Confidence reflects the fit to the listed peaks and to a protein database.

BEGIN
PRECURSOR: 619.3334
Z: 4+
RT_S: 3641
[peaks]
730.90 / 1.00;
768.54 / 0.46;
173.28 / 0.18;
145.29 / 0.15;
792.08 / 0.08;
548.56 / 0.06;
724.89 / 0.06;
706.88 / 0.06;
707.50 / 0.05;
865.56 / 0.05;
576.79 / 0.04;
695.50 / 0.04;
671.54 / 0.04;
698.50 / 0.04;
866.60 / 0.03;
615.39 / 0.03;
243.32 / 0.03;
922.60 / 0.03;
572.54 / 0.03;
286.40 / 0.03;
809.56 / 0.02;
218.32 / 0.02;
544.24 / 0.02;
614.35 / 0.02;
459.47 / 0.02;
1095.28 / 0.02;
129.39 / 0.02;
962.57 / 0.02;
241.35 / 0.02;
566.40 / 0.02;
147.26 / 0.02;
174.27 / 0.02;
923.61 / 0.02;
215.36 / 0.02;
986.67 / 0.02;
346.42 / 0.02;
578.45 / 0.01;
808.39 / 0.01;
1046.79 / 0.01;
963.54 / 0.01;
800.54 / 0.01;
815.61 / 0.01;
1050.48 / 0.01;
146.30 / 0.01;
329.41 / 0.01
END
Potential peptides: {"TALPNMDREVKEQYQVLIQAK": "99%"}
Chemical formula: C108H180N30O34S
Theoretical neutral mass: 2473.2999 Da
Matched intensity: 36%
Bonds covered: 8 of 20
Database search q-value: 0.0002
Stretches of unproven order: N5-Q15, I18-Q19, A20-K21
Assignments: a2 145.29 | b2 173.28 | y2 218.32 | b3 286.40 | y4 459.47 | y5 572.54 | y6 671.54 | y17^3+ 698.50 | y19^3+ 768.54 | y20^3+ 792.08

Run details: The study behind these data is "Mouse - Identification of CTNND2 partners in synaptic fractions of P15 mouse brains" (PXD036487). Origin (species): Mus musculus. Digestion was done with trypsin. Instrument used: Orbitrap Fusion. Fragmentation used: HCD. The fragment scans are low resolution (about ±0.5 m/z).